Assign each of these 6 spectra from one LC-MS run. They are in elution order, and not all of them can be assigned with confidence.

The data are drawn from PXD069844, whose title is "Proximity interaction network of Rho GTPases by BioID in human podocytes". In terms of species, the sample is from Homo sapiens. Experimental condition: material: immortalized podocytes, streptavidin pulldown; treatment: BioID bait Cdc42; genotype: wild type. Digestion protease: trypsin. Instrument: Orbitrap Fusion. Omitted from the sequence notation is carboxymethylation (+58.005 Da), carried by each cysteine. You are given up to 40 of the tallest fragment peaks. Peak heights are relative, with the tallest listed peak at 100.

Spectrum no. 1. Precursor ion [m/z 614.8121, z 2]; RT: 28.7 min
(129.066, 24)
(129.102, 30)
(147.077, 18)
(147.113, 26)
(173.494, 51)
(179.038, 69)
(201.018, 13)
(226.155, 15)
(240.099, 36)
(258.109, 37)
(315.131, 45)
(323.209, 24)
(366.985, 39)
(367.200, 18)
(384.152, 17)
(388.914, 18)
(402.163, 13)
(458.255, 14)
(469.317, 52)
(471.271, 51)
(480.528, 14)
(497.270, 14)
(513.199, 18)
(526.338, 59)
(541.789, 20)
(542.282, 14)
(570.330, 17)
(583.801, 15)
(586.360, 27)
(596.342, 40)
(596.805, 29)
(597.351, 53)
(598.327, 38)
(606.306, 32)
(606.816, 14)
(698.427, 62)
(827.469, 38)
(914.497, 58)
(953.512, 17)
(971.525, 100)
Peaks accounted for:
y1: 147.113
y4: 469.317
y5: 526.338
y7: 698.427
y8: 827.469
y9: 914.497
y10: 971.525
b2: 258.109
b3: 315.131
b4: 402.163
y1-H2O: 129.102
y10-H2O: 953.512
y11-NH3^2: 541.789
b2-H2O: 240.099
b4-H2O: 384.152
b5-H2O: 513.199
parent-NH3^2: 606.306
int(AG): 129.066
int(PK): 226.155
int(PPK): 323.209
Peptide call: (+27.99)-TQGSETAGPPKK (probable, 90%)
PTMs: formylation on the N-terminus; Species: Homo sapiens; Measured neutral mass: 1227.610 Da

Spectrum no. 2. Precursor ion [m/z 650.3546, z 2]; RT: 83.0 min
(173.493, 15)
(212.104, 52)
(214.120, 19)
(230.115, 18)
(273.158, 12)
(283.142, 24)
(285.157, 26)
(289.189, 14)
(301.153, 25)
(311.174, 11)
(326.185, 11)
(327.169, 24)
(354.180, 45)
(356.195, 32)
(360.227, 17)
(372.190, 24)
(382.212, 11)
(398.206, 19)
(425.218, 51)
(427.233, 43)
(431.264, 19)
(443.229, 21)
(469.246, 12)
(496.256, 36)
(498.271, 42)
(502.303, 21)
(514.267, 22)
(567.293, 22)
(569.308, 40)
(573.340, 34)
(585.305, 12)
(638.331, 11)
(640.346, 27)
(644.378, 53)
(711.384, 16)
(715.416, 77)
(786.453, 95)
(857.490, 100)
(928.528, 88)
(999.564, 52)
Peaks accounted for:
y4: 502.303
y5: 573.340
y6: 644.378
b6: 569.308
b6^2: 285.157
b7-H2O: 638.331
Peptide call: ANGTPKSAAS(+27.99)LVR (unlikely, 35%); or other (likely, 65%)
Measured neutral mass: 1298.695 Da

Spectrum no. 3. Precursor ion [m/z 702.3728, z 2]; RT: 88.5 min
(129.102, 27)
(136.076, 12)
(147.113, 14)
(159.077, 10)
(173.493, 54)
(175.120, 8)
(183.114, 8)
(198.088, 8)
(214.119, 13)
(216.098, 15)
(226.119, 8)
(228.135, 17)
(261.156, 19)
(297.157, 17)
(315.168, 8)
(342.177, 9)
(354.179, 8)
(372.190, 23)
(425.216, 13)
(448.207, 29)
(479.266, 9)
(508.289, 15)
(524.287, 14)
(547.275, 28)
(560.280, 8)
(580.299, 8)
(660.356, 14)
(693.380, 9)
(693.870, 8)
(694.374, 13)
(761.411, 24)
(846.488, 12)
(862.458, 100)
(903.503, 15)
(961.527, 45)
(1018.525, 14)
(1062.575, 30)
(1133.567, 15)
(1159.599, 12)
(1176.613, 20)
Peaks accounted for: none
Peptide call: unidentified
Measured neutral mass: 1402.731 Da

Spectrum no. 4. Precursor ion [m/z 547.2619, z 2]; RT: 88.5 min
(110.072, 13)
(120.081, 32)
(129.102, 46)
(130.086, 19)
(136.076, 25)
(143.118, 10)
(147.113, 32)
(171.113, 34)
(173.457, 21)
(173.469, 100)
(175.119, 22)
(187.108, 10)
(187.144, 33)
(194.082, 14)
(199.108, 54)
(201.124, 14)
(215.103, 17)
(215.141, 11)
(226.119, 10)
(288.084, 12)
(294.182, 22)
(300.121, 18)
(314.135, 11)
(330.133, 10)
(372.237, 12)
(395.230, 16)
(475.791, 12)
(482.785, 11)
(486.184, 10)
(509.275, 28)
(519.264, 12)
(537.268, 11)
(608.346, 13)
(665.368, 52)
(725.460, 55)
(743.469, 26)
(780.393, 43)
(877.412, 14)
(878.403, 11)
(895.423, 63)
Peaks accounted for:
y1: 147.113
y2: 294.182
y3: 395.230
y4: 509.275
y5: 608.346
y6: 665.368
y7: 780.393
y8: 895.423
b2: 199.108
b3: 314.135
b5: 486.184
y1-H2O: 129.102
y1-NH3: 130.086
y8-H2O: 877.412
y8-NH3: 878.403
a2: 171.113
int(VD-CO): 187.108
int(VD): 215.103
int(DDG): 288.084
int(VDD): 330.133
immonium F: 120.081
Peptide call: (+27.99)-AVDDGVNTFK (likely, 75%); or other (unlikely, 25%)
Measured neutral mass: 1092.509 Da

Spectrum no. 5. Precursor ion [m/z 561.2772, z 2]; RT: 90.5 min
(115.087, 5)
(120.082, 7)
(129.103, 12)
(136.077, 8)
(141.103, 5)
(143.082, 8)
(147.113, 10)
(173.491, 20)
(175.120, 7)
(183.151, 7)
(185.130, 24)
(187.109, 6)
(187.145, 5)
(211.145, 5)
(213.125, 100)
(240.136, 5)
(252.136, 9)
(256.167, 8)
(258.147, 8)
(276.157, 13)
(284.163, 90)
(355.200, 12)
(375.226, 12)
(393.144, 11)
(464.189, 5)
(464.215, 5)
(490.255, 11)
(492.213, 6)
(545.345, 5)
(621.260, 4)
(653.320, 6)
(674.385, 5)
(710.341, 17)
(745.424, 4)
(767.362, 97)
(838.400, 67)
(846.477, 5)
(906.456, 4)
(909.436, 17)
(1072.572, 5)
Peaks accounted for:
y1: 147.113
y2: 276.157
y3: 375.226
y4: 490.255
y5: 653.320
y6: 710.341
y7: 767.362
y8: 838.400
y9: 909.436
b2: 213.125
b3: 284.163
b4: 355.200
y1-H2O: 129.103
y2-H2O: 258.147
a2: 185.130
a3: 256.167
int(AA-CO): 115.087
int(AA): 143.082
int(GGYD): 393.144
immonium Y: 136.077
Peptide call: (+27.99)-ALAAGGYDVEK (probable, 85%); or other (unlikely, 15%)
PTMs: formylation on the N-terminus; Species: Homo sapiens; Measured neutral mass: 1120.540 Da

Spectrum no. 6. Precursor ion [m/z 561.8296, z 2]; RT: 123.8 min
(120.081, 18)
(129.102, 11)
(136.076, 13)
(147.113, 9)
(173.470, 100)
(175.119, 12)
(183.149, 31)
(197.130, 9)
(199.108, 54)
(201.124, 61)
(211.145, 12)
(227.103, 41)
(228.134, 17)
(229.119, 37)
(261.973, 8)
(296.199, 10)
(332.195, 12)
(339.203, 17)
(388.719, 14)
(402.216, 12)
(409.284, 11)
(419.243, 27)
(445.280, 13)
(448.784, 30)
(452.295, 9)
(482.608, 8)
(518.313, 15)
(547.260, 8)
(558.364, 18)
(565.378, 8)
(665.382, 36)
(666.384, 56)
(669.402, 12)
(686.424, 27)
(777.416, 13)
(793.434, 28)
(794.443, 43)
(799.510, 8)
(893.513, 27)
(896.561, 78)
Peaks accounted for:
y1: 147.113
y3: 332.195
y4: 445.280
y5: 558.364
y6: 686.424
y7: 799.510
y8: 896.561
y8^2: 448.784
b2: 227.103
y1-H2O: 129.102
y2-NH3: 201.124
y6-NH3: 669.402
a2: 199.108
int(PIQ): 339.203
int(PIQLL): 565.378
Peptide call: PEPIQLLNAK (confident, 99%)
PTMs: none; Species: Escherichia coli; Measured neutral mass: 1121.645 Da; Termini: one end was not made by the enzyme